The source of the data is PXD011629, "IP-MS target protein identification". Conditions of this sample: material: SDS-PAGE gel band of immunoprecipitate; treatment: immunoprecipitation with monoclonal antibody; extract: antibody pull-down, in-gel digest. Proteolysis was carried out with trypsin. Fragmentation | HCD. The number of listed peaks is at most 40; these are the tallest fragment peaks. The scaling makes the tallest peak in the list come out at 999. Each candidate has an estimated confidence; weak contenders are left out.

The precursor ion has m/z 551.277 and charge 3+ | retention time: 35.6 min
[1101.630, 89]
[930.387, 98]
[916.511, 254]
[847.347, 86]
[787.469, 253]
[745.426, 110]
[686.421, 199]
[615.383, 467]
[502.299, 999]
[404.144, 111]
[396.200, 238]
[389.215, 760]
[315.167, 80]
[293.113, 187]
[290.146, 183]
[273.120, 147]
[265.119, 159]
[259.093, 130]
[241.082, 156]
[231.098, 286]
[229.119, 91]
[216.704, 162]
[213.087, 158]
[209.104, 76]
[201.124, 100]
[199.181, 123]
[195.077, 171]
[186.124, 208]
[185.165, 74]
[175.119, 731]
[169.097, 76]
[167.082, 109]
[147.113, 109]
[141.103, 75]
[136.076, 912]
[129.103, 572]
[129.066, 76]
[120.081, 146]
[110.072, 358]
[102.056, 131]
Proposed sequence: EEYEGKETALLVDR, probability 0.99
Elemental formula: C71H114N18O27; Calculated mass: 1650.8101 Da; Bond coverage: 10 of 13; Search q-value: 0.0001; From protein: Cleavage stimulation factor subunit 3 (CSTF3, Q12996); Taxon: Homo sapiens; Measured neutral mass: 1650.809 Da; Order not shown by the fragments: Y3-E4, G5-K6
Assignments:
y1	175.119
y2	290.146
y3	389.215
y4	502.299
y5	615.383
y6	686.421
y7	787.469
y8	916.511
y10	1101.630
b2	259.093
y2-NH3	273.120
b2-H2O	241.082
b3-H2O	404.144
b7-H2O	847.347
a1	102.056
a2	231.098
internal-GK	186.124
internal-EY-CO	265.119
internal-EY	293.113
internal-EGK	315.167
immonium Y	136.076